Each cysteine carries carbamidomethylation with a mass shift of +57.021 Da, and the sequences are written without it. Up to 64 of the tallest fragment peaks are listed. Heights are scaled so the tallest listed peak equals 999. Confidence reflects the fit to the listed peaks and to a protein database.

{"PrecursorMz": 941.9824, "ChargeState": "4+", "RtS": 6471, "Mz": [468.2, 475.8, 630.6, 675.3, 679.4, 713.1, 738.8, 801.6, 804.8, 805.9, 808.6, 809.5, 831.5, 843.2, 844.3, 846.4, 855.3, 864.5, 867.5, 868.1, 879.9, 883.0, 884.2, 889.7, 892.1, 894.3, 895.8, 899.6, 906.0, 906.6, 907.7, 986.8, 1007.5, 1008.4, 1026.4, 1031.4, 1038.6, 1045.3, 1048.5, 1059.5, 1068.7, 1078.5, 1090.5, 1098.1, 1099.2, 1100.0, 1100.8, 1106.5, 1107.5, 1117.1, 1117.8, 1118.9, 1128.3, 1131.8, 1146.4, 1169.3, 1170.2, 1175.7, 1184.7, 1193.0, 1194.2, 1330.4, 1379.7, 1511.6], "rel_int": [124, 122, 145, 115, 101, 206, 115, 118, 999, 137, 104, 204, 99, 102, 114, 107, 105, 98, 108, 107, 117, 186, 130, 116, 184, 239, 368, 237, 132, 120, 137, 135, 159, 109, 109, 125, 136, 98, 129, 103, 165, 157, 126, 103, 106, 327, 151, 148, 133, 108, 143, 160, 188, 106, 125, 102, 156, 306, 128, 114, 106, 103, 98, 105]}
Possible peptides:
1. AR(+10)TEPGGSQLVEQFTQQDLEDGR(+10)LGLEVGR(+10)PEGR(+10): probable, 90%
Molecular formula: C132[13C]24H254N34[15N]16O56; Calculated monoisotopic mass: 3763.8896 Da; Explained intensity: 26%; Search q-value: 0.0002; Protein match: Chondroitin sulfate proteoglycan 4 (CSPG4, Q6UVK1); Location: 2100-2133; Species: Homo sapiens; Neutral mass: 3763.900 Da; Residues the ladder does not order: A1-G7, S8-Q9, T15-D18, L19-E32, G33-R34
Annotation: y(30)+++ or b(30)+++ = 1100.0 | b(32)+++ = 1175.7 | b(9) = 894.3 | y(20)++ = 1128.3 | y(16)++ = 892.1 | b(10) = 1007.5 | b(11) = 1106.5 | b(19)++ or y(28)+++ = 1048.5 | y(11)-H2O = 1184.7 | y(4) or b(4) = 468.2 | y(21)+++ = 801.6 | y(22)+++ = 844.3 | b(10) isotope = 1008.4 | y(23)++ = 1330.4 | b(7) = 679.4 | y(24)++ = 1379.7

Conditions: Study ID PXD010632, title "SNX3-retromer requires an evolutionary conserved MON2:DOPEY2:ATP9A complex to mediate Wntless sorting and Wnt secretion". The sample comes from Homo sapiens. Conditions of this sample: strain: RPE-1; material: cell lysate; extract: GFP nanotrap immunoprecipitation; silac channels: GFP (light), GFP-SNX3 (medium), GFP-SNX12 (heavy). Digestion of the proteins employed trypsin. MS instrument: LTQ Orbitrap Velos | fragmentation: CID. The fragment scans are low resolution (about ±0.5 m/z).